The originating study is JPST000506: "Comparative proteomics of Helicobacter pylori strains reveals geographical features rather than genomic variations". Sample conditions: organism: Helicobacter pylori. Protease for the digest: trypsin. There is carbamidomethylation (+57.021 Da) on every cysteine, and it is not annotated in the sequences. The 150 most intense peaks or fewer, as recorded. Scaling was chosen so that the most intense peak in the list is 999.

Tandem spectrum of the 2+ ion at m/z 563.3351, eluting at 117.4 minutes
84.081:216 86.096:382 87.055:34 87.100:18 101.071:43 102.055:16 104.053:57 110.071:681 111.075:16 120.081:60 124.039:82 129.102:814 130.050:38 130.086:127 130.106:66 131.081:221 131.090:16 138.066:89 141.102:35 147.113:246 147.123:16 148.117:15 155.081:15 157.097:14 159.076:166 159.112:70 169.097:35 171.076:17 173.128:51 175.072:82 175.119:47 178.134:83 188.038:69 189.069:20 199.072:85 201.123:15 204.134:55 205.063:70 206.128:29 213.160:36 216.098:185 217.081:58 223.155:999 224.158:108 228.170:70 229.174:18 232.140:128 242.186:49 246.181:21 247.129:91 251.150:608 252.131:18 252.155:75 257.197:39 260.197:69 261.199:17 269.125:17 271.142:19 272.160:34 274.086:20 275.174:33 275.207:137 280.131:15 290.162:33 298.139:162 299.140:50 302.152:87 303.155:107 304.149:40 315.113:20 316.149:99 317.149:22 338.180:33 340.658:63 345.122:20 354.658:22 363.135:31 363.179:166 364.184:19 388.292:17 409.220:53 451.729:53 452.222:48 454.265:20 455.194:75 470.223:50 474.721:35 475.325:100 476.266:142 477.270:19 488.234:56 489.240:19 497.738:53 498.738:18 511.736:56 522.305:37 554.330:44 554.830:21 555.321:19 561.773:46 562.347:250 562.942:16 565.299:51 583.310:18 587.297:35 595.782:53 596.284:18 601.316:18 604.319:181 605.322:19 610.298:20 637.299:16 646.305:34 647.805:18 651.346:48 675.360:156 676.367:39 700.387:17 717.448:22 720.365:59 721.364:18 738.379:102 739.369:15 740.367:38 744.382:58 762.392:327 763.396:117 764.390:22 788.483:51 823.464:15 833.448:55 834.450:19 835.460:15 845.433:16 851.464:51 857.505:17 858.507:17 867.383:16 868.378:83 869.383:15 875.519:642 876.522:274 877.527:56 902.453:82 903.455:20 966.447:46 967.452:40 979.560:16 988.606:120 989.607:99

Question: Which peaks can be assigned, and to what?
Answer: 147.113 [y1], 275.207 [y2], 388.292 [y3], 475.325 [y4], 717.448 [y6], 788.483 [y7], 875.519 [y8], 988.606 [y9], 251.150 [b2], 338.180 [b3], 409.220 [b4], 522.305 [b5], 651.346 [b6], 738.379 [b7], 851.464 [b8], 979.560 [b9], 129.102 [y1-H2O], 130.086 [y1-NH3], 257.197 [y2-H2O], 857.505 [y8-H2O], 720.365 [b7-H2O], 833.448 [b8-H2O], 223.155 [a2], 823.464 [a8], 554.330 [prec-H2O^2], 131.081 [int(SA-CO)], 159.076 [int(SA)], 173.128 [int(IS-CO)], 199.072 [int(ES-H2O)], 201.123 [int(IS)], 217.081 [int(ES)], 242.186 [int(LK)], 272.160 [int(ISA)], 84.081 [Imm-K-NH3], 86.096 [Imm-L/I], 102.055 [Imm-E], 110.071 [Imm-H], 87.100 [Imm-L/I+i], 111.075 [Imm-H+i], 130.106 [y1-H2O+i], 131.090 [y1-NH3+i], 148.117 [y1+i], 224.158 [a2+i], 252.155 [b2+i], 554.830 [prec-H2O^2+i], 721.364 [b7-H2O+i], 834.450 [b8-H2O+i], 835.460 [b8-H2O+2i], 858.507 [y8-H2O+i], 876.522 [y8+i], 877.527 [y8+2i], 989.607 [y9+i]

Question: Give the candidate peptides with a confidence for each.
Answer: HISAIESLKK 99%

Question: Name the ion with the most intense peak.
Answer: mz=223.155; ion=a2; description=the first 2 residues (HI), charge 1+, minus CO

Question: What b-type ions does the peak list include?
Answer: b2, b3, b4, b5, b6, b7, b8 and b9.

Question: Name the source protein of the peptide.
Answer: Cag pathogenicity island protein (HP0545, Q75XN4, Helicobacter pylori), residues 186 to 195; it is shared, with other genes numbering 3.

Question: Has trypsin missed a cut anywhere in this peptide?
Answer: The enzyme failed to cut after K9, giving a count of 1.